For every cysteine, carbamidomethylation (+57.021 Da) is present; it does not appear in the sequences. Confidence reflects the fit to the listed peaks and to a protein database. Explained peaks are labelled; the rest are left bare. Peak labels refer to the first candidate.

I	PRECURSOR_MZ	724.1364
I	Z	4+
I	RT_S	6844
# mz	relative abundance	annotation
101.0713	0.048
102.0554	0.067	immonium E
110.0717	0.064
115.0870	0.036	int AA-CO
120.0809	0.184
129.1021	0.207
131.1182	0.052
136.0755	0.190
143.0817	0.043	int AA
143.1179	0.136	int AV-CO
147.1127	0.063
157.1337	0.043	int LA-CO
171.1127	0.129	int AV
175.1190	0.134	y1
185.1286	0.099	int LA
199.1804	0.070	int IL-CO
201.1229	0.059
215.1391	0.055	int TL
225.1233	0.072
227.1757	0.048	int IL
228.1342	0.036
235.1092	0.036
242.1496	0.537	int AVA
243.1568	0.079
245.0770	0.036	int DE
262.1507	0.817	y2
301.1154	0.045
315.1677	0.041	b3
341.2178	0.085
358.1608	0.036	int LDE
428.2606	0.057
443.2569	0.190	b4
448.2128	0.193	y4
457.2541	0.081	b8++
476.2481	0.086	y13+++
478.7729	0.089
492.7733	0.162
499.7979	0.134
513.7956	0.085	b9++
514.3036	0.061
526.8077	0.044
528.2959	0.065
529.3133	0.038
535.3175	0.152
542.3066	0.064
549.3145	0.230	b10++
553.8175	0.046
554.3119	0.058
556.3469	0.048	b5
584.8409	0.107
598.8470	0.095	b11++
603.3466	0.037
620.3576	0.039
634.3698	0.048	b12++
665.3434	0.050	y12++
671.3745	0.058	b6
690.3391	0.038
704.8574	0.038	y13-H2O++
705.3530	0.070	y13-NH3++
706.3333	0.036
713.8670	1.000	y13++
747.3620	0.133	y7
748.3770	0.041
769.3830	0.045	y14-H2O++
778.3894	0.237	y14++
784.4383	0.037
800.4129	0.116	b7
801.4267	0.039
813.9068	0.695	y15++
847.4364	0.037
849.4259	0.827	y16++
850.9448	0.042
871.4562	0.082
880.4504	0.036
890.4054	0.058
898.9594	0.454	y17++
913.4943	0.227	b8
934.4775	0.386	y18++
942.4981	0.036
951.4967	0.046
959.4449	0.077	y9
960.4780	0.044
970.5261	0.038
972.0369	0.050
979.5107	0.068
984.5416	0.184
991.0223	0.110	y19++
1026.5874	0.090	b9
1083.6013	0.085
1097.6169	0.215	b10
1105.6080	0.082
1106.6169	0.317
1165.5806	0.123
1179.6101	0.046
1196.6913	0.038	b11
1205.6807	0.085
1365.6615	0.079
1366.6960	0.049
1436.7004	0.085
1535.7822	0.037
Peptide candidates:
* KGEKLDEILAVAAEPTLRPDIADADSR [0.99]
Mods: none
Theoretical neutral mass: 2892.5193 Da
Mass error: -1.0 ppm
Explained intensity: 66%
Backbone bonds with an ion: 18 of 26

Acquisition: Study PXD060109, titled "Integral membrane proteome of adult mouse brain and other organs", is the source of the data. The biological material was derived from Mus musculus. Experimental condition: genotype: wild type; material: forebrain; extract: integral membrane fraction (carbonate-extracted); time: adult. Enzyme: trypsin.